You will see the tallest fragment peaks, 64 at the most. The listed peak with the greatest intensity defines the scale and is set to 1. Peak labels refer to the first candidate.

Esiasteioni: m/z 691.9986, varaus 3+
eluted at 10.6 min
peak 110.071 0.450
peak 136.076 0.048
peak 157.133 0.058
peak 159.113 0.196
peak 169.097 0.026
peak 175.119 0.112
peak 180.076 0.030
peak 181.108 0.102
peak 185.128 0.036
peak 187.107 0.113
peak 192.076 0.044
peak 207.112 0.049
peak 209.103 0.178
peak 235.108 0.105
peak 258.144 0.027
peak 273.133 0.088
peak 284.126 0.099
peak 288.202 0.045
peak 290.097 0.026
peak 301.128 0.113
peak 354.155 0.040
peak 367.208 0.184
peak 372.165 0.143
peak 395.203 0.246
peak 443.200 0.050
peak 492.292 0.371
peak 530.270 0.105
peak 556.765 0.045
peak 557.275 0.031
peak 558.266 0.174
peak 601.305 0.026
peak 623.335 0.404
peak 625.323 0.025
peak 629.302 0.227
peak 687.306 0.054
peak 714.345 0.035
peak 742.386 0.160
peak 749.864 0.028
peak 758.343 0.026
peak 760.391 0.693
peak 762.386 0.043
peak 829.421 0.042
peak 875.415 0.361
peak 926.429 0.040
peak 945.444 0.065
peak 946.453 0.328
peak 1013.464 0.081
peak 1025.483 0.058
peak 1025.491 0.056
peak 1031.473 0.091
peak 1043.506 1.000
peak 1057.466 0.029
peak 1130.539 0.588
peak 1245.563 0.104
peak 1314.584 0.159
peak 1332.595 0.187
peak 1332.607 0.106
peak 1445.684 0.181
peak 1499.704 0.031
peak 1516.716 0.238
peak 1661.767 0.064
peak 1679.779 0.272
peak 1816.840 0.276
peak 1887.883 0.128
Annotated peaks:
* 175.12 = y1+ +R
* 288.20 = y2+ +L
* 492.29 = y4+ +GF
* 623.34 = y5+ +M
* 760.39 = y6+ +H
* 875.42 = y7+ +D
* 946.45 = y8+ +A
* 1043.51 = y9+ +P
* 1130.54 = y10+ +S
* 1245.56 = y11+ +D
* 1332.60 = y12+ +S
* 1445.68 = y13+ +L
* 1516.72 = y14+ +A
* 1679.78 = y15+ +Y
* 1816.84 = y16+ +H
* 1887.88 = y17+ +A
* 187.11 = b2+ +SV
* 258.14 = b3+ +A
* 395.20 = b4+ +H
* 558.27 = b5+ +Y
* 629.30 = b6+ +A
* 742.39 = b7+ +L
* 829.42 = b8+ +S
* 1031.47 = b10+ +DS
* 1314.58 = b13+ +PAD
* 1025.49 = y9-H2O+
* 556.77 = y10-H2O++
* 714.35 = y13-H2O++
* 749.86 = y14-H2O++
* 1661.77 = y15-H2O+
* 169.10 = b2-H2O+
* 926.43 = b9-H2O+
* 1013.46 = b10-H2O+
* 159.11 = a2+
* 367.21 = a4+
* 530.27 = a5+
* 601.31 = a6+
* 157.13 = int. AL-CO
* 181.11 = int. AH-CO
* 185.13 = int. AL
* 207.11 = int. YA-CO
* 209.10 = int. AH
* 235.11 = int. YA
* 273.13 = int. HY-CO
* 284.13 = int. PAD
* 290.10 = int. SDS
* 301.13 = int. HY
* 372.17 = int. AHY
* 443.20 = int. AHYA
* 110.07 = imm H
* 136.08 = imm Y
Suggested sequence: SVAHYALSDSPADHMGFLR [high, 99%]
Chemical formula: C91H136N26O28S; Explained intensity: 94%; Bonds covered: 16 of 18; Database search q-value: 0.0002; Precursor neutral mass: 2072.974 Da; Order taken from the database: S1-V2, G16-F17

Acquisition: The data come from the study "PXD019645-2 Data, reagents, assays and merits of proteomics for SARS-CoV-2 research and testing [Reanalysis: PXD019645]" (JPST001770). Protein cleavage by trypsin. MS instrument: Orbitrap Fusion Lumos.